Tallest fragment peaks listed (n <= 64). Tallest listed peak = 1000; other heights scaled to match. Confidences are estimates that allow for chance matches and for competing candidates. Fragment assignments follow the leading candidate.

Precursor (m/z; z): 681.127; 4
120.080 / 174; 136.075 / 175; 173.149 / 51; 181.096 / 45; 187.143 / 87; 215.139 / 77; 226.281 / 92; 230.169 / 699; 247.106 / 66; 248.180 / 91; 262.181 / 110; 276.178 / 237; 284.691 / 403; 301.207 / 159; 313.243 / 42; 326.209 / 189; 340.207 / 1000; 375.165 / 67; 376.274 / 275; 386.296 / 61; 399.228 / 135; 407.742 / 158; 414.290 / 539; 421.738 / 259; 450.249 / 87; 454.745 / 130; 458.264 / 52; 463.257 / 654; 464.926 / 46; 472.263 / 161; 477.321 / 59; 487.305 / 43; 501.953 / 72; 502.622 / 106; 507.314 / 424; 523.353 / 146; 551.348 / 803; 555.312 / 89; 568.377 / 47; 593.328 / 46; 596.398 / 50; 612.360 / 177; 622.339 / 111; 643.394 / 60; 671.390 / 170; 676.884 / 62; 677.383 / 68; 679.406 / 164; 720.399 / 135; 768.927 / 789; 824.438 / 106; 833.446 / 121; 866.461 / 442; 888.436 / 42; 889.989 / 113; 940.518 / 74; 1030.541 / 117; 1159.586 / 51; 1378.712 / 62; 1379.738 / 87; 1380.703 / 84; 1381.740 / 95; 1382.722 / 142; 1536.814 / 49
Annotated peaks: y1 = 376.274, y2 = 507.314, y3 = 622.339, y5 = 866.461, y6++ = 612.360, y7++ = 676.884, y8++ = 720.399, y9++ = 768.927, y10++ = 833.446, y11++ = 889.989, y12++ = 940.518, b1 = 301.207, b2 = 414.290, b3 = 551.348, b3++ = 276.178, b4 = 679.406, b4++ = 340.207, b5++ = 421.738, b6++ = 472.263, b8++ = 593.328, y10-H2O++ = 824.438, b6-H2O++ = 463.257, a2 = 386.296, a3 = 523.353, int TL-CO = 187.143, int TL = 215.139, int EK[TMT6plex] = 487.305, int PSEK[TMT6plex] = 671.390, F immonium = 120.080, Y immonium = 136.075, intact tag = 230.169, y7++ 13C = 677.383
Suggested sequence: [TMT6plex]-ALHQYTLEPSEK[TMT6plex]PFDMK[TMT6plex] (confident, 99%)
Monoisotopic mass: 2720.4816 Da
Intensity explained: 74%
Source protein: Coatomer subunit gamma-2 (COPG2, Q9UBF2)
Protein positions: 561-577
Protein's organism: Homo sapiens
Stretches of unproven order: P13-F14

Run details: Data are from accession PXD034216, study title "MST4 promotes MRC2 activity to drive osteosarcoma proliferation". Sampled organism(s): Homo sapiens. Experimental condition: strain: SaOS-2; material: osteosarcoma cells; tmt mix: MST4 overexpression and empty vector control, three replicates each. Cleaved with trypsin. Instrument used: Orbitrap Fusion. Fragmentation used: HCD.